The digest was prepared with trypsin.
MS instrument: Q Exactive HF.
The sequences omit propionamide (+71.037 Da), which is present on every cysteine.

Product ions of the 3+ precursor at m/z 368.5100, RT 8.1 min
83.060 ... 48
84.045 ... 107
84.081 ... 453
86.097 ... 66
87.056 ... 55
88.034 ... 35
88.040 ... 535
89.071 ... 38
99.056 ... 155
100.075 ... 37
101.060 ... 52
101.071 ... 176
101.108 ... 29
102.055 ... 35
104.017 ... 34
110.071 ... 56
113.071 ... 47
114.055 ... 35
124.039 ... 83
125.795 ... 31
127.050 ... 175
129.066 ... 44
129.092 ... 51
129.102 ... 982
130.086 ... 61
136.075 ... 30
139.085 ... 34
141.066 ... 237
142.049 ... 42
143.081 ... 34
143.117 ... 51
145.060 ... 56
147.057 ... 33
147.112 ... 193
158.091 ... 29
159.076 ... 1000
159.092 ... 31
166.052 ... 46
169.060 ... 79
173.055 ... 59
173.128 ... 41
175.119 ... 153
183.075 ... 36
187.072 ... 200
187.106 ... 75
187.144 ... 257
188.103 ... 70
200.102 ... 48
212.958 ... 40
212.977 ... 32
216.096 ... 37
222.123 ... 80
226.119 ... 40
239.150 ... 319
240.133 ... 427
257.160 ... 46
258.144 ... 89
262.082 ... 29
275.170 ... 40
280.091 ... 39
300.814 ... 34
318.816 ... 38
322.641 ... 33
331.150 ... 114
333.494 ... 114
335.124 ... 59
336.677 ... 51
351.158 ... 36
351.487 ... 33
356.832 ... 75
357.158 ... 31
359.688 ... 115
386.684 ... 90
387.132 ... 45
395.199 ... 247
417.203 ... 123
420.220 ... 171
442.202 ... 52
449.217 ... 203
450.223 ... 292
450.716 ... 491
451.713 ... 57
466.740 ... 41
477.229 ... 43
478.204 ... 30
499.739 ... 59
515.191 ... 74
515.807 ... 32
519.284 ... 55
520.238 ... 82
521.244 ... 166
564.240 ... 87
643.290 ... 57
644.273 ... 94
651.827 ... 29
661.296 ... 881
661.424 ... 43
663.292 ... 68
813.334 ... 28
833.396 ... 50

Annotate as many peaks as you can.
* 84.045 = imm Q-NH3
* 84.081 = imm K-NH3
* 88.040 = a1
* 101.071 = imm Q
* 101.108 = imm K
* 129.102 = y1-H2O
* 130.086 = y1-NH3
* 147.112 = y1
* 159.076 = a2
* 169.060 = b2-H2O
* 187.072 = b2
* 200.102 = internal AQ
* 257.160 = y2-H2O
* 258.144 = y2-NH3
* 275.170 = y2
* 322.641 = y5-NH3++
* 331.150 = y5++
* 386.684 = y6-NH3++
* 387.132 = internal PDC
* 395.199 = y6++
* 449.217 = y3
* 450.223 = y7-H2O++
* 450.716 = y7-NH3++
* 515.191 = internal PDCQ
* 564.240 = y4
* 643.290 = y5-H2O
* 644.273 = y5-NH3
* 661.296 = y5

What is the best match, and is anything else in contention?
{"DAQKPDCQK": "99%"}